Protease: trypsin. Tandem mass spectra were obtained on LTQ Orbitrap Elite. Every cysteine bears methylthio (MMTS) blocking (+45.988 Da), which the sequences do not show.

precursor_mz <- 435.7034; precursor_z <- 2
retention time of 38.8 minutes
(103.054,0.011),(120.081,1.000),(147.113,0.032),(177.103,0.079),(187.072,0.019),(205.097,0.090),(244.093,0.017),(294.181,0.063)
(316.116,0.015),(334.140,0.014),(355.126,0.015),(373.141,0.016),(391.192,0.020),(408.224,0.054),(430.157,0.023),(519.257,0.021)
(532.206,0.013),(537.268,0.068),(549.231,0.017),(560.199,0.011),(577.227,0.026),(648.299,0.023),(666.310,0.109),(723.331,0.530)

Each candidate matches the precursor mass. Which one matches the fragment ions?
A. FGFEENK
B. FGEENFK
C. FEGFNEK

B
b and y ion matches: 4 for A, 9 for B and 4 for C.

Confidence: very strong
Ions assigned: 120.081 (immonium F), 723.331 (y6), 666.310 (y5), 205.097 (b2), 177.103 (a2), 537.268 (y4), 294.181 (y2), 408.224 (y3), 147.113 (y1), 577.227 (b5), 430.157 (int. GEEN), 648.299 (y5-H2O), 519.257 (y4-H2O), 187.072 (int. GE), 549.231 (a5), 244.093 (int. EN), 316.116 (int. GEE), 334.140 (b3), 560.199 (b5-NH3)